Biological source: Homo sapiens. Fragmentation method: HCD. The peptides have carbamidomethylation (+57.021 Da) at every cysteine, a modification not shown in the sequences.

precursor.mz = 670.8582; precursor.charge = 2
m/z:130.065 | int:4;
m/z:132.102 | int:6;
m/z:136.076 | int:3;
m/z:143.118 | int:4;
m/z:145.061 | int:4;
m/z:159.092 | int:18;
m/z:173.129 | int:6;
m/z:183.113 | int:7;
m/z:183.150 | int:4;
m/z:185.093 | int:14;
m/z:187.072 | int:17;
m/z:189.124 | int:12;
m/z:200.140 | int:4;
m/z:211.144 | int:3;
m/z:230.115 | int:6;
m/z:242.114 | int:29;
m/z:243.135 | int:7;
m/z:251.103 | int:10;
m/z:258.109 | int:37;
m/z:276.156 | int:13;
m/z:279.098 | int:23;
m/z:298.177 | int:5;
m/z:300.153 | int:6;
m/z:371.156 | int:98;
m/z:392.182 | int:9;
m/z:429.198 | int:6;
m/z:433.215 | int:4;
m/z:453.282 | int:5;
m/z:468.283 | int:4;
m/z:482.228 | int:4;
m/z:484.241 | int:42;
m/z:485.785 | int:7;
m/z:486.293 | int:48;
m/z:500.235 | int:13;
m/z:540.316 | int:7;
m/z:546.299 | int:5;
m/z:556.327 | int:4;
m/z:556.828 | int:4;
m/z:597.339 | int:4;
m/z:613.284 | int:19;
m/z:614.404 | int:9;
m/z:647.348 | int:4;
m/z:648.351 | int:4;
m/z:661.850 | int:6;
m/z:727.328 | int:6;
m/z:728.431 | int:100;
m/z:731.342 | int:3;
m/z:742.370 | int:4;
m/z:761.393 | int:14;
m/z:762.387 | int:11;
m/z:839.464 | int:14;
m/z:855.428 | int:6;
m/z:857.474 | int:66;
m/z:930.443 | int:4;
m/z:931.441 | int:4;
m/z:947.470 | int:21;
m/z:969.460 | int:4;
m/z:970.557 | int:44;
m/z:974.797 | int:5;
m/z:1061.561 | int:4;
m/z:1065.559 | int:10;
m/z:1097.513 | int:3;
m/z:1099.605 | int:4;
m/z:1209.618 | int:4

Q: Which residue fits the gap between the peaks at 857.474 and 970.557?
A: Difference 113.083, in line with leucine or isoleucine (L/I) (residue mass 113.084).

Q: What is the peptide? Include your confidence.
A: (ac)-AAGELEGGKPLSGL, probability 0.99

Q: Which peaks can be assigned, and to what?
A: 132.10 y1, 145.06 internal SG, 183.15 internal PL-CO, 185.09 b2, 187.07 internal GE, 189.12 y2, 211.14 internal PL, 242.11 b3, 243.14 internal EL, 258.11 internal AGE, 276.16 y3, 298.18 internal PLS, 371.16 b4, 429.20 internal GELE, 468.28 y5-H2O, 484.24 b5, 485.79 y10 2+, 486.29 y5, 613.28 b6, 661.85 prec-H2O 2+, 727.33 b8, 728.43 y8, 839.46 y9-H2O, 855.43 b9, 857.47 y9, 970.56 y10, 1065.56 b11, 1099.61 y11, 1209.62 b13

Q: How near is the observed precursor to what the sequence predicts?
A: The computed m/z is 670.8564; the error is therefore +2.6 ppm.